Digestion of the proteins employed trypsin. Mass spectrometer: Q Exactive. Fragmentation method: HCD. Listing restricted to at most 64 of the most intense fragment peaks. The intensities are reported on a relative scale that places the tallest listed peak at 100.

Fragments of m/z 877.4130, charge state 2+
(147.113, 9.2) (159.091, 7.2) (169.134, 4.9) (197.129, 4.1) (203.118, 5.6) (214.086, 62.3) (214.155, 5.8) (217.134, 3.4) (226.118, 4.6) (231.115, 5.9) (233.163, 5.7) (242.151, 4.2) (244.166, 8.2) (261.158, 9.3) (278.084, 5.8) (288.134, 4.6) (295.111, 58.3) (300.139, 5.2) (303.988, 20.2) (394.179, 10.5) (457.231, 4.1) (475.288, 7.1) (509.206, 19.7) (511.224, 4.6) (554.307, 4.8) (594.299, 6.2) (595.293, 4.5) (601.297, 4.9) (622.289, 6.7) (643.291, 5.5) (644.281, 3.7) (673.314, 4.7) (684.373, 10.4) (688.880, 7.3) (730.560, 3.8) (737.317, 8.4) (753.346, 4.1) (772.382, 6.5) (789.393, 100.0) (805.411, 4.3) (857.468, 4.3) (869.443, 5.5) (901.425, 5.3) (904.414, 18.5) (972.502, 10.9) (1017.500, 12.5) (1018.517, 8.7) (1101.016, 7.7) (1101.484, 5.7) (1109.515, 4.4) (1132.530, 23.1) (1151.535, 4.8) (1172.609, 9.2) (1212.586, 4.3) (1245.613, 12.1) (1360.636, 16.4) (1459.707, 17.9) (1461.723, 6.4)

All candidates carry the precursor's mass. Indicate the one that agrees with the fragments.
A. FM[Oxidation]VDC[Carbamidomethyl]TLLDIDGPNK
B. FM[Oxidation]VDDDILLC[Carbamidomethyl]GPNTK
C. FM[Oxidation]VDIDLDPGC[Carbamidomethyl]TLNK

Selected: C, FM[Oxidation]VDIDLDPGC[Carbamidomethyl]TLNK. A count of matched b and y ions gives 8 for A, 8 for B and 15 for C.

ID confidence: very high, 99%
Fragment ions: y7 (789.393), b2 (295.111), y10 (1132.530), b4 (509.206), y8 (904.414), y13 (1459.707), y12 (1360.636), y9 (1017.500), y11 (1245.613), b3 (394.179), y2 (261.158), y1 (147.113), b6 (737.317), y4 (475.288), b5 (622.289), a5 (594.299), b2-CH4SO (231.115), b10-H2O (1101.484), PGC[Carbamidomethyl]TLN internal (643.291), b8-CH4SO (901.425), b6-CH4SO (673.314), DIDL internal (457.231)